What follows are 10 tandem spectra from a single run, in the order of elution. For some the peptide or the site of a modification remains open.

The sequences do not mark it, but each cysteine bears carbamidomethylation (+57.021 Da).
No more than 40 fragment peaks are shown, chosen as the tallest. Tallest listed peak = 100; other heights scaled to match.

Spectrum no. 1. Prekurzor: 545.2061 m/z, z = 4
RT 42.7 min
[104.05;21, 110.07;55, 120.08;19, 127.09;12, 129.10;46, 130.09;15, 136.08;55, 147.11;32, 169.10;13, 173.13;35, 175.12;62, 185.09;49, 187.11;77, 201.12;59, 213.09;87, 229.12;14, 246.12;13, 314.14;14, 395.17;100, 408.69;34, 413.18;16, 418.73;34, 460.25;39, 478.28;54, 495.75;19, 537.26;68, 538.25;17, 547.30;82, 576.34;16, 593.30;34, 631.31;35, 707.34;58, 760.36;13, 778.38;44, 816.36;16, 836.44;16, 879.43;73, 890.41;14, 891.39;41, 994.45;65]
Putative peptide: no reliable match

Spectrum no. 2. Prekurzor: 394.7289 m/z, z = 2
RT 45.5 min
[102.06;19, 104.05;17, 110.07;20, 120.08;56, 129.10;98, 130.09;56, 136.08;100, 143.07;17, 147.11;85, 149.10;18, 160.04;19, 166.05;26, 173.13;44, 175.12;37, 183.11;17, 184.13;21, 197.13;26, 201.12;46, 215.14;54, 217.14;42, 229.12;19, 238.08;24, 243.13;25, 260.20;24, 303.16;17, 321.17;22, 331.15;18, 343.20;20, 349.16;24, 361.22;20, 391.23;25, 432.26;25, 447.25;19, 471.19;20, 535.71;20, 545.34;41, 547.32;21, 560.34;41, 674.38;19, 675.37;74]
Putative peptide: IDISNVK
How sure: 0.40
Other possibilities: LDISNVK [0.40]; something else [0.20]
Mass alone cannot separate the I and L versions.
Assigned peaks for the first candidate: 129.10 y1-H2O; 130.09 y1-NH3; 147.11 y1; 201.12 a2; 229.12 b2; 343.20 y3-NH3; 447.25 y4; 560.34 y5; 675.37 y6

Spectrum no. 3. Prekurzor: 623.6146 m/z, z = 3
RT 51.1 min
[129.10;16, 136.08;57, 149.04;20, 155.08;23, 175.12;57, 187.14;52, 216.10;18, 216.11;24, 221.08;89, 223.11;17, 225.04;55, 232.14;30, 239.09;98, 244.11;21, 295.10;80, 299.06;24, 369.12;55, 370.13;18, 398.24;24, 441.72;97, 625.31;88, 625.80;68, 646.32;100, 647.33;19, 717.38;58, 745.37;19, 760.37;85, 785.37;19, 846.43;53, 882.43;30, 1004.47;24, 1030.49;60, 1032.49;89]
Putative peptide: unknown

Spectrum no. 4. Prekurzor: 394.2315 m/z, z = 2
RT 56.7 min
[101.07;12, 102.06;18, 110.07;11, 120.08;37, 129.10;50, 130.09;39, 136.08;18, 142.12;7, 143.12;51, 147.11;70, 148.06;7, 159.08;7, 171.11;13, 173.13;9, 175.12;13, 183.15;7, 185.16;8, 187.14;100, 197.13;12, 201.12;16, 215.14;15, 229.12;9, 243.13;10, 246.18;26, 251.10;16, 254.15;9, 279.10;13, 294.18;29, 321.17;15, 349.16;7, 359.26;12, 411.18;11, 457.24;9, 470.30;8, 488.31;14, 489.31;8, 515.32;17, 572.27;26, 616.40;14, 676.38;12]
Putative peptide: GLEELVK
How sure: 0.75
Other possibilities: EGLEIVK [0.15]; something else [0.10]
Different peptides fit this precursor.
Assigned peaks for the first candidate: 102.06 immonium E; 129.10 y1-H2O; 130.09 y1-NH3; 143.12 a2; 147.11 y1; 171.11 b2; 246.18 y2; 359.26 y3; 411.18 b4-H2O; 470.30 y4-H2O; 488.31 y4

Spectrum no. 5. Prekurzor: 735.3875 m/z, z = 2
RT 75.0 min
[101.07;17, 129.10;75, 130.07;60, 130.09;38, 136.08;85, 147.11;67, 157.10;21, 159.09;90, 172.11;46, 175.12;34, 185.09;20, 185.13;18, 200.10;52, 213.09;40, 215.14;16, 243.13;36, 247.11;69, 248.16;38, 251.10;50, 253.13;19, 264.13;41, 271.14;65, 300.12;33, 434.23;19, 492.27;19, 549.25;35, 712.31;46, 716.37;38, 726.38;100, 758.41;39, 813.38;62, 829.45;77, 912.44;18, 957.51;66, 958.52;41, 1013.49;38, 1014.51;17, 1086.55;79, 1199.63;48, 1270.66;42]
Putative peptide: unknown

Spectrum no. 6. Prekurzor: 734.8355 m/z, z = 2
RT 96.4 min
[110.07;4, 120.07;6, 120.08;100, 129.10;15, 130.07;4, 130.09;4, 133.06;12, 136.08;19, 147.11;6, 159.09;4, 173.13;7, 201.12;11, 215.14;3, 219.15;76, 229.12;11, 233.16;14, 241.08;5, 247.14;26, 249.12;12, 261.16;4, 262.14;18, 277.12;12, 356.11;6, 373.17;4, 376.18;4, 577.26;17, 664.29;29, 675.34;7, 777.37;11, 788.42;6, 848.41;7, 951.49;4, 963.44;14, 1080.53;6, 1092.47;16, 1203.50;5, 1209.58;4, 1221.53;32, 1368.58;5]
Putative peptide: no confident match

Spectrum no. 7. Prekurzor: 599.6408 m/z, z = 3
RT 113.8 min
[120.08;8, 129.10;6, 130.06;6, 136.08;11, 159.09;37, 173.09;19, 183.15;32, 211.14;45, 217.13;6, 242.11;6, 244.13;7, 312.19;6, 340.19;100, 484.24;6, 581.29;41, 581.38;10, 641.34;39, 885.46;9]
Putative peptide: unknown

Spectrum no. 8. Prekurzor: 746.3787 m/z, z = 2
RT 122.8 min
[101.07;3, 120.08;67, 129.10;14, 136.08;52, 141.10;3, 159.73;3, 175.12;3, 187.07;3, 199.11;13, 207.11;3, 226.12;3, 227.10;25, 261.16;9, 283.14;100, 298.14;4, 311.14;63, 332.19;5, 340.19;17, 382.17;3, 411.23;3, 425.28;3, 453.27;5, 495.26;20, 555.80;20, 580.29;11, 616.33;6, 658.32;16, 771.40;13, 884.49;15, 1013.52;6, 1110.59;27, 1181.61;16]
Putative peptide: unidentified

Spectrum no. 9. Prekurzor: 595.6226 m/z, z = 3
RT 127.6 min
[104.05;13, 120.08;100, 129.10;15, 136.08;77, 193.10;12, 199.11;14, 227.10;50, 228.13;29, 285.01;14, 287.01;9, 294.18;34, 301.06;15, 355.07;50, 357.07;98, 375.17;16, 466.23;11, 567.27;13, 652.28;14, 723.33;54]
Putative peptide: LNLEAINYMAADGDFK
How sure: 0.90
Assigned peaks: 104.05 immonium M; 120.08 immonium F; 129.10 y1-H2O; 136.08 immonium Y; 228.13 b2; 294.18 y2; 466.23 y4; 652.28 y6; 723.33 y7

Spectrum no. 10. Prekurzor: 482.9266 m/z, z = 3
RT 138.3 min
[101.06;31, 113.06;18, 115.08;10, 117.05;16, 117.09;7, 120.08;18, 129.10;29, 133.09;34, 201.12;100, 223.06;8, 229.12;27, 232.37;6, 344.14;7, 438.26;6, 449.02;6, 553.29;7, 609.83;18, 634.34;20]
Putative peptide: DLLDDLKSELTGK
How sure: 0.90
Assigned peaks: 129.10 y1-H2O; 201.12 a2; 229.12 b2; 344.14 int. LDD; 438.26 y8²⁺; 553.29 y10²⁺; 609.83 y11²⁺; 634.34 y6

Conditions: Source species: Homo sapiens. Co-IP eluted from Sepharose beads in SDS/DTT; reduction, alkylation, SP3 bead clean-up and overnight trypsin digestion; peptides separated on Ultimate 3000 nanoLC and analysed by data-dependent acquisition on Q Exactive instruments. The sample: strain: Saos-2; material: cells; extract: co-immunoprecipitate. The peptides result from digestion with trypsin. Fragment spectra were generated by HCD and measured on Q Exactive HF.